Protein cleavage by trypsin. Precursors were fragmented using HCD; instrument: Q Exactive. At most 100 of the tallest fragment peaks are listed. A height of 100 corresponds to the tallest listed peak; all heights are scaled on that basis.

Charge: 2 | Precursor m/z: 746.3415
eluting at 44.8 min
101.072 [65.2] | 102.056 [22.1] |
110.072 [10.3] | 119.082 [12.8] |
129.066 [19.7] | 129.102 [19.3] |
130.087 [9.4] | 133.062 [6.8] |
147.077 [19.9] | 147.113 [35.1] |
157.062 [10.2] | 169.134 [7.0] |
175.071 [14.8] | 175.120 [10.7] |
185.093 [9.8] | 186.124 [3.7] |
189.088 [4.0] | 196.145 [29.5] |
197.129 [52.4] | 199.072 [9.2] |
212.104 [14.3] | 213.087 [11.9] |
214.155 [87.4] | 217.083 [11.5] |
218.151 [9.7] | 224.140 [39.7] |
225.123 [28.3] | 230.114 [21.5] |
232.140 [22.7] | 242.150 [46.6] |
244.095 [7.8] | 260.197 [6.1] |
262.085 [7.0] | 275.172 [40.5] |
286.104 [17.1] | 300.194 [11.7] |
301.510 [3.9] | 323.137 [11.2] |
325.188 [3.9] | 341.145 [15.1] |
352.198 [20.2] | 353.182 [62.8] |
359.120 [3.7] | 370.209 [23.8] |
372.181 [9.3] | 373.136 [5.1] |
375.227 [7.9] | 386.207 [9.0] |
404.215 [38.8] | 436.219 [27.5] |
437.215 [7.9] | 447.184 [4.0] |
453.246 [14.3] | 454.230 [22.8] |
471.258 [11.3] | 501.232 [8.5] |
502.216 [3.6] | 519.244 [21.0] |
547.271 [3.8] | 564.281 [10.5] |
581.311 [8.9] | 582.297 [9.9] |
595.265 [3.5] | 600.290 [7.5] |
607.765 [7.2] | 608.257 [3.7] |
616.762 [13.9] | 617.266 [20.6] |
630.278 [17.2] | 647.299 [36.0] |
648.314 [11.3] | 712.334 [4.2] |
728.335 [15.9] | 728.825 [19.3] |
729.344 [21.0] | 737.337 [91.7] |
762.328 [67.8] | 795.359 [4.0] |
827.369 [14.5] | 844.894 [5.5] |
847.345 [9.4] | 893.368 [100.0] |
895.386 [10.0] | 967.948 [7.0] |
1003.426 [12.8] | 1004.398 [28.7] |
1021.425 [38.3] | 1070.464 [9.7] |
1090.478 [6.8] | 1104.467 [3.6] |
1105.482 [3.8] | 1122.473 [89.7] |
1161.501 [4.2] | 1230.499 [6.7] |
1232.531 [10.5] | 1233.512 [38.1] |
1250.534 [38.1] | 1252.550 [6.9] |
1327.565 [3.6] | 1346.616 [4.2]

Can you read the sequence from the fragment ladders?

Given a precursor m/z of 746.3415 and a charge of 2+, the neutral mass equals 1490.668 Da.

Beginning at water plus a proton (19.018), read the y ions from the C-terminus:
y1 147.113: +128.095 = K
y2 218.151: +71.038 = A
y3 275.172: +57.021 = G
y4 404.215: +129.043 = E
y5 519.244: +115.029 = D
y6 647.299: +128.055 = Q
y7 762.328: +115.029 = D
y8 893.368: +131.040 = M
y9 1021.425: +128.057 = Q
y10 1122.473: +101.048 = T
y11 1250.534: +128.061 = Q
MH+ minus the last y ion: 241.14 = a gap (could be L/I + Q, in either order)

In the b series, reading runs from the N-terminus and begins at a proton (1.007):
b2 242.150: +241.143 = a gap (could be L/I + Q, in either order)
b3 370.209: +128.059 = Q
b4 471.258: +101.049 = T

These steps get as far as [gap 241.143]QTQMDQDEGAK, leaving the gaps open.

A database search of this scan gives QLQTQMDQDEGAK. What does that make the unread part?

The gap of 241.143 is QL, calculated 241.143.
Calculated mass 1490.667 Da; observed 1490.668 Da.

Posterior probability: 0.99
Peak annotations: y1 = 147.113, y2 = 218.151, y3 = 275.172, y4 = 404.215, y5 = 519.244, y6 = 647.299, y7 = 762.328, y8 = 893.368, y8++ = 447.184, y9 = 1021.425, y10 = 1122.473, y11 = 1250.534, b2 = 242.150, b3 = 370.209, b4 = 471.258, y1-H2O = 129.102, y1-NH3 = 130.087, y4-H2O = 386.207, y5-H2O = 501.232, y5-NH3 = 502.216, y6-NH3 = 630.278, y9-H2O = 1003.426, y9-NH3 = 1004.398, y10-H2O = 1104.467, y11-H2O = 1232.531, y11-NH3 = 1233.512, y11-H2O++ = 616.762, b2-H2O = 224.140, b2-NH3 = 225.123, b3-H2O = 352.198, b3-NH3 = 353.182, b4-H2O = 453.246, b4-NH3 = 454.230, b5-H2O = 581.311, b7-H2O = 827.369, b9-H2O = 1070.464, b12-H2O = 1327.565, a1 = 101.072, a2 = 214.155, prec-H2O++ = 737.337, int GA = 129.066, int QT-H2O = 212.104, int QT = 230.114, int DQ = 244.095, int DQD = 359.120, int QDE = 373.136, imm. E = 102.056, y11-H2O++ M+1 = 617.266